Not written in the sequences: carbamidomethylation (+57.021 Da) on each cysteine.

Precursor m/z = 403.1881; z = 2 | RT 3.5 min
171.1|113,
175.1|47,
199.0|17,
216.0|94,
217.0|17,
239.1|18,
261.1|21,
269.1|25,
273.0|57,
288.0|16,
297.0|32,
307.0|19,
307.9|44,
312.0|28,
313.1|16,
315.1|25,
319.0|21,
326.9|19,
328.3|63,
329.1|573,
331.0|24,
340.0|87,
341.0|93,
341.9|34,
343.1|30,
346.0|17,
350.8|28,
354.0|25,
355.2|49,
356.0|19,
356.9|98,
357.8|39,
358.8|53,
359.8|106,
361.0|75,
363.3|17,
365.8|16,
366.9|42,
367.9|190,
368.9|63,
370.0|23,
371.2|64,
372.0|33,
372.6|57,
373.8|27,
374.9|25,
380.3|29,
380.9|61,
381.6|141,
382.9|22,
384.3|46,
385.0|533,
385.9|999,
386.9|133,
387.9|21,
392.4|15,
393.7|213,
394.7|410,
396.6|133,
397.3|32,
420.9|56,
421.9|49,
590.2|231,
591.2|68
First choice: SQDDVNK
Certainty: very likely
Formula: C31H52N10O15 | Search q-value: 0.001 | Organism: Mus musculus
Labelled peaks: 261.1 y2 | 590.2 y5 | 359.8 y6++ | 216.0 b2 | 331.0 b3 | 591.2 y5 M+1

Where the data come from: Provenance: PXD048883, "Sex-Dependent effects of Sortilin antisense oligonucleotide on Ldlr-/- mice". The sample comes from Mus musculus. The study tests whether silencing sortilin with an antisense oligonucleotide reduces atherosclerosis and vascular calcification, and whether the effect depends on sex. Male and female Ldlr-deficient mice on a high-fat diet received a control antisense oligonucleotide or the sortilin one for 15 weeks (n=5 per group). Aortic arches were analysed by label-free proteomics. Recorded for this sample: material: aortic arch; genotype: Ldlr knockout; medium: high-fat diet; time: 15 weeks of treatment; treatment: control antisense oligonucleotide (ASO-CT). Enzyme used for proteolysis: trypsin. Precursors were fragmented using CID; instrument: Orbitrap Fusion Lumos. Fragment m/z values are accurate only to about 0.5.